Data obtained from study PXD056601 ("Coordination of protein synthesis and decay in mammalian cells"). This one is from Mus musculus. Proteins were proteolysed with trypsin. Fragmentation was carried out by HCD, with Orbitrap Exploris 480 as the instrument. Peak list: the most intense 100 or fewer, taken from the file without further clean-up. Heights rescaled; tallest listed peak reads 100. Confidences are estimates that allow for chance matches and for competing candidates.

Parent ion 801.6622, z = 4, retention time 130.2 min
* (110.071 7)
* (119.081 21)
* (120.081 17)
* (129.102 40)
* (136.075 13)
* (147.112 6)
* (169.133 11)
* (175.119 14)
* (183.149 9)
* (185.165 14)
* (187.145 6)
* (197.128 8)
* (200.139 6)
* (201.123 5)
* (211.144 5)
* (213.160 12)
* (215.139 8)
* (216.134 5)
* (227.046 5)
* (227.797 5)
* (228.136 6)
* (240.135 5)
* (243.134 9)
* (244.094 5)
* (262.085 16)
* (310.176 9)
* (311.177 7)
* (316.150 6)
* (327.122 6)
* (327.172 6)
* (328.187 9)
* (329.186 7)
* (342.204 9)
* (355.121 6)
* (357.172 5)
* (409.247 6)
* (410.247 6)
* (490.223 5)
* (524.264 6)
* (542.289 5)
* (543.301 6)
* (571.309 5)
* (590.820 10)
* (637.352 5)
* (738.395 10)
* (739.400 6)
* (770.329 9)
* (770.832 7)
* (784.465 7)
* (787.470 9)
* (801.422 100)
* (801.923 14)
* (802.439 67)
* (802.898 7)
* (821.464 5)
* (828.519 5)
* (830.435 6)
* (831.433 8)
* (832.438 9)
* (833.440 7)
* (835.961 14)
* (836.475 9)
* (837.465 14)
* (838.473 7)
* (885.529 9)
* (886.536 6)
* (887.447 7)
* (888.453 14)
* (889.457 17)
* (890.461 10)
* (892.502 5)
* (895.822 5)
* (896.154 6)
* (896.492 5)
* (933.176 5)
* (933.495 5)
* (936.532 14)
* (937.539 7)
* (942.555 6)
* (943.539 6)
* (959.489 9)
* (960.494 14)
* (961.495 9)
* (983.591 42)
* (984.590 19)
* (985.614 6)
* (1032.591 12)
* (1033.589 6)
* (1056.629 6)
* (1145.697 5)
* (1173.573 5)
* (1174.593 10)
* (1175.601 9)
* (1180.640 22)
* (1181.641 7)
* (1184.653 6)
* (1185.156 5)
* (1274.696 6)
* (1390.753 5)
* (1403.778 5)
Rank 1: TC(cam)EQSMVEQLDKLLNDTSKPVGLLLSER
Conf.: 0.90
Mods: carbamidomethylation on C2; Molecular formula: C135H231N37O48S2; Precursor mass error: -0.5 ppm; Explained intensity: 13%; Bond coverage: 7 of 27; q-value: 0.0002; Source protein: BRCA2 and CDKN1A-interacting protein (Bccip, Q9CWI3); Residues: 158-185; Precursor neutral mass: 3202.620 Da; Order not fixed by the main ion series: T1-C2, E3-Q4, S5-V7, E8-L13, L14-K19, P20-V21, G22-E27
Labelled peaks:
983.591,y9+
984.590,y9+ iso1
262.085,b2+
175.119,y1+
787.470,y7+
1184.653,y21++
896.154,y24+++ iso1
895.822,y24+++
896.492,y24+++ iso2
821.464,y15++
1185.156,y21++ iso1